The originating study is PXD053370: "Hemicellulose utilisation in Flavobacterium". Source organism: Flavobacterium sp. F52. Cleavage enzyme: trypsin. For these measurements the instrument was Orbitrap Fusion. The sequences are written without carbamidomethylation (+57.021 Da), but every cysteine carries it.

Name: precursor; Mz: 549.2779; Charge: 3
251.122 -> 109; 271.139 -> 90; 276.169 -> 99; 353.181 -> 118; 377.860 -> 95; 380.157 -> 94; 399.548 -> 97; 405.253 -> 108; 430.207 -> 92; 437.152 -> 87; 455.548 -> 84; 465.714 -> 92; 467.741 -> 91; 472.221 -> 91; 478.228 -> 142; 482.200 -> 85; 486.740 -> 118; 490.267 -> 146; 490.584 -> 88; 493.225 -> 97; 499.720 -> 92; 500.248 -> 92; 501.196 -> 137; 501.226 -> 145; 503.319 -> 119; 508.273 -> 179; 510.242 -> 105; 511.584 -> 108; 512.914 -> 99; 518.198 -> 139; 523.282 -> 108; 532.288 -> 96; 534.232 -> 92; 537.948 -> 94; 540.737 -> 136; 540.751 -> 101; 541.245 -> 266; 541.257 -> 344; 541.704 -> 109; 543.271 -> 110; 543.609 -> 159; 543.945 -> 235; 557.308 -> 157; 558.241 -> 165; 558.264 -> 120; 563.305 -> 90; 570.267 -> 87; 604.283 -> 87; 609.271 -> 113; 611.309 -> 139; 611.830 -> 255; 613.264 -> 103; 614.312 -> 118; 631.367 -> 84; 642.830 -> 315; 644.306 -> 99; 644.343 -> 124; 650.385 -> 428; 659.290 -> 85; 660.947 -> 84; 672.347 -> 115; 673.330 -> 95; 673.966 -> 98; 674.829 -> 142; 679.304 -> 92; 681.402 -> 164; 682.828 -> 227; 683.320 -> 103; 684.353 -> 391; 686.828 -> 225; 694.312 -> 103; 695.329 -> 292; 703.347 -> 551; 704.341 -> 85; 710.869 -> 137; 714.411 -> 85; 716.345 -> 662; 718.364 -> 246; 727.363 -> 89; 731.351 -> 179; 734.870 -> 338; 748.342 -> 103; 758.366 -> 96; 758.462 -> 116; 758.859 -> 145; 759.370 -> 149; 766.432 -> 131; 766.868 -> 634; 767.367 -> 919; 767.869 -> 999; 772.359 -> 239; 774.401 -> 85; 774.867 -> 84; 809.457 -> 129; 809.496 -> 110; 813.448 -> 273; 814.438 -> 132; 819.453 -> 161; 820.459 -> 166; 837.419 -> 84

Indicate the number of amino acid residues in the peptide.
It has 15 residues.

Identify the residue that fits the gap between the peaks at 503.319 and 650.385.
Subtraction gives 147.066, which matches the residue mass of phenylalanine (F) (147.068).

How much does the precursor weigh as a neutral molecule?
1644.812 Da, which is the difference m/z − 1.00728 multiplied by 3.

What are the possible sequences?
LTM[Oxidation]GDGNKYFVSVAK - firm

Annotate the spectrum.
- y5, 503.319
- y14+++, 511.584
- b5, 534.232
- prec-H2O+++, 543.271
- prec-NH3+++, 543.609
- prec-NH3+++ iso1, 543.945
- y11++, 614.312
- y12++, 642.830
- y6, 650.385
- y13-CH4SO++, 684.353
- y13++, 716.345
- y14-CH4SO++, 734.870
- y14-NH3++, 758.366
- y14++, 766.868
- y14++ iso1, 767.367
- y14++ iso2, 767.869
- y7, 813.448